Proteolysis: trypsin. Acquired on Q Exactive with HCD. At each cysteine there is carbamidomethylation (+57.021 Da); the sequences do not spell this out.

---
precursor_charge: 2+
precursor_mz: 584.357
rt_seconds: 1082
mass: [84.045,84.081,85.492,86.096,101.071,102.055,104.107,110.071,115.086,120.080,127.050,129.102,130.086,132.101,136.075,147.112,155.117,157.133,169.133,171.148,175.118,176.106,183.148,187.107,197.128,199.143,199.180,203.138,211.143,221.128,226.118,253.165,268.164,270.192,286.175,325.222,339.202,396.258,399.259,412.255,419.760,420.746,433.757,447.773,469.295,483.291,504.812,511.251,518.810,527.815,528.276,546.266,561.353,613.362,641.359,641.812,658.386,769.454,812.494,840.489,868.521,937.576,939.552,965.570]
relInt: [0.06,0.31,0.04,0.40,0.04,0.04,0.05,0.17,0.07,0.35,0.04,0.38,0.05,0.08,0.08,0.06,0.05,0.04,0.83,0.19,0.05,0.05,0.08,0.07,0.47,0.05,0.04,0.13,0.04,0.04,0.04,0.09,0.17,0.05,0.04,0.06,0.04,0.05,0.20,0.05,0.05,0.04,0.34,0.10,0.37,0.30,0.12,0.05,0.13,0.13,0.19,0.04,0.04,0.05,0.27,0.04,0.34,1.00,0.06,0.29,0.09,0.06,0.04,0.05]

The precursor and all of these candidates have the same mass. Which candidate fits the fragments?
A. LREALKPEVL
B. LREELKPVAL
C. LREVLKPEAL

Result: B, LREELKPVAL.

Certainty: confident, 99%
Interpreted peaks: 84.045 [Imm-E-18]; 84.081 [Imm-K-17]; 86.096 [Imm-L/I]; 102.055 [Imm-E]; 132.101 [y1]; 203.138 [y2]; 253.165 [b2-17]; 268.164 [int PVA]; 270.192 [b2]; 325.222 [int KPV]; 396.258 [int KPVA]; 399.259 [y4]; 433.757 [b7(2+)]; 483.291 [b8(2+)]; 511.251 [b4-17]; 518.810 [b9(2+)]; 527.815 [y9(2+)]; 528.276 [b4]; 613.362 [a5]; 641.359 [b5]; 769.454 [b6]; 937.576 [a8]; 965.570 [b8]